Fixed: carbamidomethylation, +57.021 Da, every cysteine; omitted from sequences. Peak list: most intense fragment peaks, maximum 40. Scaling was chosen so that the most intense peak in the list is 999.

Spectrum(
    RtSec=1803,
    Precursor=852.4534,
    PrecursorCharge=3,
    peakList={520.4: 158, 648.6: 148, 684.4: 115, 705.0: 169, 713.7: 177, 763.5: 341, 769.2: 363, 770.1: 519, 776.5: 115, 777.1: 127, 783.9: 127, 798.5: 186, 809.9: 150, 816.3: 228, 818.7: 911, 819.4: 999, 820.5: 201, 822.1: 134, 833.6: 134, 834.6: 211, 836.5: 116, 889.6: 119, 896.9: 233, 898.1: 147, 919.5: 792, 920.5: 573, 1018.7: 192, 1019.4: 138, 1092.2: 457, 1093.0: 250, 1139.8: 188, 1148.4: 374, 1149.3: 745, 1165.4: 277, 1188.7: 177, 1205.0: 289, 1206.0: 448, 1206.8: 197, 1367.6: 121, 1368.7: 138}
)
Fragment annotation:
520.4	y4
684.4	b13++
763.5	y6
769.2	b15++
809.9	b16-H2O++
816.3	b7
819.4	b16++
822.1	y16++
896.9	b18++
919.5	y8
920.5	y8 isotope
1018.7	y9 or b20++
1092.2	b21++
1139.8	b22-H2O++
1148.4	b22++
1188.7	y11
1367.6	b13
Proposed peptides:
1) VEPIDDM(ox)PAGNIVGLVGVDQFLLK | probable, 90%
Mass error: +1.2 ppm | Precursor neutral mass: 2554.338 Da | Order not shown by the fragments: V1-M7, A9-V13, G14-L15, G17-V18, D19-Q20, L23-K24

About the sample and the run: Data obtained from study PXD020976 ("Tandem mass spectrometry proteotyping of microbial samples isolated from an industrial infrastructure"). Microbial isolates from water of two industrial radionuclide storage pools were cultured and identified by tandem mass spectrometry proteotyping (phylopeptidomics). Each isolate proteome was analysed to determine its taxonomy, with no experimental comparison between conditions. Digestion protease: trypsin. MS used: LTQ Orbitrap. The fragment scans are low resolution (about ±0.5 m/z).